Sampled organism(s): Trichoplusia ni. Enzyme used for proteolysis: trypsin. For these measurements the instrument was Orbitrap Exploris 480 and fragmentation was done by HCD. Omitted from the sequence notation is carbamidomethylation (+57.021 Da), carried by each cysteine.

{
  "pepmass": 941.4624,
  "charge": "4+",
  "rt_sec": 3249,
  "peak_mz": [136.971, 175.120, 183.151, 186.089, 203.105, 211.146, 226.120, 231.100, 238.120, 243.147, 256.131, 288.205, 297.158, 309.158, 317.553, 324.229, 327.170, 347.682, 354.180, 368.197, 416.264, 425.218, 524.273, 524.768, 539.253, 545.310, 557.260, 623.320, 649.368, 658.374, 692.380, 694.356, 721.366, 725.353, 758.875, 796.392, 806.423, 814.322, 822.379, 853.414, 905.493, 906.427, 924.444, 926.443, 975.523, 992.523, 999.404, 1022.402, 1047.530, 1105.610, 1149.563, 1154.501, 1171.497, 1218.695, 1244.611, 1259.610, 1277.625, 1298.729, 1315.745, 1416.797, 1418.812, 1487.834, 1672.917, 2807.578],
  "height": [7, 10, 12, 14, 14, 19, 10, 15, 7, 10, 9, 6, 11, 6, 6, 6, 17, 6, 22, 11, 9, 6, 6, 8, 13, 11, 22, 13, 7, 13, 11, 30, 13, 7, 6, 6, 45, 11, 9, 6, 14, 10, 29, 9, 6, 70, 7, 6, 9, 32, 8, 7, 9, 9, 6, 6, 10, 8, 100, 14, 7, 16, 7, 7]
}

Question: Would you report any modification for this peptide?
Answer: No, there is none to report.

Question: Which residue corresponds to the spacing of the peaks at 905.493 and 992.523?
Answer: The gap is 87.030, which matches serine (S), residue mass 87.032.

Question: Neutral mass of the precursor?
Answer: A neutral mass of 3761.820 Da follows from (m/z − 1.00728) × 4.

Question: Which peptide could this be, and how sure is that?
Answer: TEPGTAPAQAPQQPDANACGQGQATPLLSVNFEQIR
Reliability: almost certain, 99%

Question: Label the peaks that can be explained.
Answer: 175.120 = y_1; 183.151 = internal-PL-CO; 186.089 = internal-AN; 203.105 = a_2; 211.146 = internal-PL; 226.120 = internal-PQ; 231.100 = b_2; 238.120 = internal-PGT-H2O; 256.131 = internal-PGT; 288.205 = y_2; 297.158 = internal-PAQ; 324.229 = internal-PLL; 327.170 = internal-PGTA; 354.180 = internal-PQQ; 368.197 = internal-APAQ; 416.264 = y_3; 425.218 = internal-QAPQ; 539.253 = b_6-H2O; 545.310 = y_4; 557.260 = b_6; 649.368 = y_11-H2O++; 658.374 = y_11++; 692.380 = y_5; 725.353 = b_8; 806.423 = y_6; 853.414 = b_9; 905.493 = y_7; 924.444 = b_10; 992.523 = y_8; 1105.610 = y_9; 1149.563 = b_12; 1218.695 = y_10; 1259.610 = b_13-H2O; 1277.625 = b_13; 1298.729 = y_11-NH3; 1315.745 = y_11; 1416.797 = y_12; 1487.834 = y_13; 1672.917 = y_15

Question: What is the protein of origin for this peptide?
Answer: Sequestosome-1-like isoform X1 (LOC113496361, A0A7E5VT66), residues 298 to 333.

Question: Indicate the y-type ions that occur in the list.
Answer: y1, y2, y3, y4, y5, y6, y7, y8, y9, y10, y11, y12, y13 and y15.